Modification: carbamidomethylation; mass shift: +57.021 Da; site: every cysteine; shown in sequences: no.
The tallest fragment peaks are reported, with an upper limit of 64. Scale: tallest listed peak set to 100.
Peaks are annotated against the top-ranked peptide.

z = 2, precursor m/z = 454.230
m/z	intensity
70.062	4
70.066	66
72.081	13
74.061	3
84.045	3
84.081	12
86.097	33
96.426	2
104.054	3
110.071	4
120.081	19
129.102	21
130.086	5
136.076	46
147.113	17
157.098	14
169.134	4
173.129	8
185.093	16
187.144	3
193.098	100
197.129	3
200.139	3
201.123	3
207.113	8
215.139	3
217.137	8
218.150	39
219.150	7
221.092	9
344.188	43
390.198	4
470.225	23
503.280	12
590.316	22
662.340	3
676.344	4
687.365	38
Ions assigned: imm P 70.066, imm K-NH3 84.081, imm L/I 86.097, y1-H2O 129.102, y1-NH3 130.086, imm Y 136.076, y1 147.113, internal-PS-CO 157.098, internal-PS 185.093, a2 193.098, y2-H2O 200.139, y2-NH3 201.123, y2 218.150, b2 221.092, y7++ 344.188, y4 390.198, internal-PSIGD 470.225, y5 503.280, y6 590.316, y7 687.365
Potential peptides:
1) GYPSIGDAK 99%
Elemental formula: C40H62N10O14 | Share of listed intensity explained: 84% | Bonds covered: 6 of 8 | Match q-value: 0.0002 | Order not shown by the fragments: G1-Y2, G6-D7

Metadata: The sample: organism: Thalassiosira pseudonana; strain: CCMP1335; material: whole cells; treatment: zinc added (no cobalt); time: log phase; medium: EDTA-buffered trace metal seawater medium. Protein cleavage by trypsin. MS instrument: Q Exactive.